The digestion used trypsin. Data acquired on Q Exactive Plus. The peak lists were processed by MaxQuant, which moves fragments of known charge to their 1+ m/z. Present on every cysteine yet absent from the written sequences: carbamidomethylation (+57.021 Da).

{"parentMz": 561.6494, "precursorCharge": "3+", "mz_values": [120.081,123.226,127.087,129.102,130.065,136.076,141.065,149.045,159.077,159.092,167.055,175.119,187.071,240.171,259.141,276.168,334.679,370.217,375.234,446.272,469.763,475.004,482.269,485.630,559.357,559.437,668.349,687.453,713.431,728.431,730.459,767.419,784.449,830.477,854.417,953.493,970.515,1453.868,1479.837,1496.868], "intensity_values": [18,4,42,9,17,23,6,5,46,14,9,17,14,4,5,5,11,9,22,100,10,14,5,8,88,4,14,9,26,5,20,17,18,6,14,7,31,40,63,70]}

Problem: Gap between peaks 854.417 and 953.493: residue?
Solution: The separation is 99.076, consistent with valine (V) at residue mass 99.068.

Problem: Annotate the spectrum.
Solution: y1 175.119; y2 276.168; y3 375.234; y4 446.272; y5 559.357; y6 730.459; y12 1496.868; y13++ 784.449; b2 187.071; b7 854.417; b8 953.493; y2-NH3 259.141; y6-NH3 713.431; y12-NH3 1479.837; a2 159.077; PIRD internal 482.269; PIRDW internal 668.349; PIRDWV internal 767.419; imm W 159.092

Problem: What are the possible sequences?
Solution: DAPIRDWVK[Carbamyl]LAVTR - 0.90

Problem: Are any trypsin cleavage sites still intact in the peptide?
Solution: Cleavage was missed after R5, for a total of 1.

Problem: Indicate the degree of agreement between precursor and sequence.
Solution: The error is 0.0 ppm, given a calculated m/z of 561.6494.

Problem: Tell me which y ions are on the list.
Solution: y1, y2, y3, y4, y5, y6, y12 and y13.